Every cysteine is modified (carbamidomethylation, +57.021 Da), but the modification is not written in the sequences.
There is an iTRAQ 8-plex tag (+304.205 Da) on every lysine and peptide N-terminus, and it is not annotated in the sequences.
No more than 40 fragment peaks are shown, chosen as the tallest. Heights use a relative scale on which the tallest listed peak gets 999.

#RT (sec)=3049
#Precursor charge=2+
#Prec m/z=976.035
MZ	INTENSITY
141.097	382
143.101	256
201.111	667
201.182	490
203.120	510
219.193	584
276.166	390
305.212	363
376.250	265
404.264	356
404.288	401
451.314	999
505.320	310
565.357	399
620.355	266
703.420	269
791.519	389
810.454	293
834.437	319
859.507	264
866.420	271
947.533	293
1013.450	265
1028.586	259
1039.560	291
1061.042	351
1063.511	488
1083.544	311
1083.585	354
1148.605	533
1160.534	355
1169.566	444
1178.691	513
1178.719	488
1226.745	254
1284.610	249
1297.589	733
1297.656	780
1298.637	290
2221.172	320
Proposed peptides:
1) VTDMMYDLINK (0.99)
Monoisotopic mass: 1950.0416 Da | Intensity explained: 22% | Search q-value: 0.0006 | Order taken from the database: M4-D7
Identified fragments: 305.21 is cleaved tag, 404.29 is b1, 451.31 is y1, 505.32 is b2, 565.36 is y2, 620.36 is b3, 791.52 is y4, 1160.53 is b7

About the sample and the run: Sampled organism(s): Arachis hypogaea. Experimental condition: run type: fraction series; material: shell; extract: high-pH reversed-phase peptide fraction; itraq channels: mixed treatment conditions. Digestion enzyme: trypsin. Analysis was carried out on TripleTOF 5600.